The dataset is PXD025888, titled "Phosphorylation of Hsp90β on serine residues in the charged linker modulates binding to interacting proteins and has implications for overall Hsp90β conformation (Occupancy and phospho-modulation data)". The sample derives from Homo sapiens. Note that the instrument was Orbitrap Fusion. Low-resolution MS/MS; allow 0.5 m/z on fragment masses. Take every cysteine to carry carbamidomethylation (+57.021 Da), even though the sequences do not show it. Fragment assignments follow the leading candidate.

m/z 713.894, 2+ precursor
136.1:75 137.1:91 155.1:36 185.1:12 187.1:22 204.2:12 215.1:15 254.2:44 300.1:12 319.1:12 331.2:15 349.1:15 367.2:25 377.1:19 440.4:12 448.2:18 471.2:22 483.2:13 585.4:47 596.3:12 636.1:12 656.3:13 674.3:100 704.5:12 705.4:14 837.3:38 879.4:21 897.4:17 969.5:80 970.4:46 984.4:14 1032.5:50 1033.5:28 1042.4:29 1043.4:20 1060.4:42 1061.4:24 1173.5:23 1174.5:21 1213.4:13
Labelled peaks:
- y1, 155.1
- y2, 254.2
- y3, 367.2
- y6, 704.5
- y10, 1032.5
- y11 2+, 585.4
- y12 2+, 636.1
- b10, 897.4
- b11, 1060.4
- b12, 1173.5
- y1-H2O, 137.1
- y3-H2O, 349.1
- b4-H2O, 377.1
- b10-H2O, 879.4
- b11-H2O, 1042.4
- Y immonium, 136.1
- y10 13C, 1033.5
- b11-H2O 13C, 1043.4
- b11 13C, 1061.4
- b12 13C, 1174.5
Best candidate: VGTHGGTLSSYIVK[+8.0142] (secure)
Mods: a heavy SILAC label on K14 | Cleavages seen: 8 of 13 | Protein match: WD repeat-containing protein 70 (WDR70, Q9NW82) | Protein positions: 577-590 | Residues whose order the peaks leave open: V1-G2, G5-L8